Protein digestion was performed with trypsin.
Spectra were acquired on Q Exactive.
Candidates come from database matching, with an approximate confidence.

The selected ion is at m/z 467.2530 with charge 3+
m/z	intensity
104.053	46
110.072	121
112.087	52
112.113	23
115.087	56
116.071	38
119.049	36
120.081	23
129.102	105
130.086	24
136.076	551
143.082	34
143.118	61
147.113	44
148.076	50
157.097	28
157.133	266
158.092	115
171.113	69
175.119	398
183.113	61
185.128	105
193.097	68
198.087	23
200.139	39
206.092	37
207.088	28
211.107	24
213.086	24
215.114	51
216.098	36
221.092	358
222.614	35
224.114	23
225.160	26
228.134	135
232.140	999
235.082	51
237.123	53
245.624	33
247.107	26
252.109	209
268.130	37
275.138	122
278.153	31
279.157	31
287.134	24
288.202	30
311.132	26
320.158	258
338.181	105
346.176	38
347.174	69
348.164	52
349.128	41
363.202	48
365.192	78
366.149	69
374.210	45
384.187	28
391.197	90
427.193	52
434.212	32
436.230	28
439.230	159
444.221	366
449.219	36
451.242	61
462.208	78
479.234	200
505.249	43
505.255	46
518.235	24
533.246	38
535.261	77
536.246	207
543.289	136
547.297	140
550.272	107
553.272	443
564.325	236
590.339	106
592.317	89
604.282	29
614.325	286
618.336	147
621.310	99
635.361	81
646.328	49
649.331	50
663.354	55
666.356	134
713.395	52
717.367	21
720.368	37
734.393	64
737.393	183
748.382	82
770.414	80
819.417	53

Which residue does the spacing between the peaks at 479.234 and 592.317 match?
That is a gap of 113.083, so it matches leucine or isoleucine (L/I) (residue mass 113.084).

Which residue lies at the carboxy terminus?
Arginine (R)

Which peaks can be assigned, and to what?
175.119,y1
338.181,y2
439.230,y3
553.272,y4
666.356,y5
737.393,y6
228.134,b2
365.192,b3
479.234,b4
592.317,b5
663.354,b6
734.393,b7
158.092,y1-NH3
535.261,y4-H2O
536.246,y4-NH3
649.331,y5-NH3
720.368,y6-NH3
211.107,b2-NH3
348.164,b3-NH3
462.208,b4-NH3
646.328,b6-NH3
717.367,b7-NH3
200.139,a2
451.242,a4
564.325,a5
635.361,a6
366.149,internal NHN
436.230,internal HNIA
110.072,Imm-H
112.087,Imm-R-NH3
136.076,Imm-Y

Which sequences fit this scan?
INHNIAALNTYR
Confidence: firm

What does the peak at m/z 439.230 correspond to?
m/z 439.230, ion y3, the last 3 residues (TYR), charge 1+.

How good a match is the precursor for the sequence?
The calculated m/z equals 467.2529; accordingly, the error equals +0.3 ppm.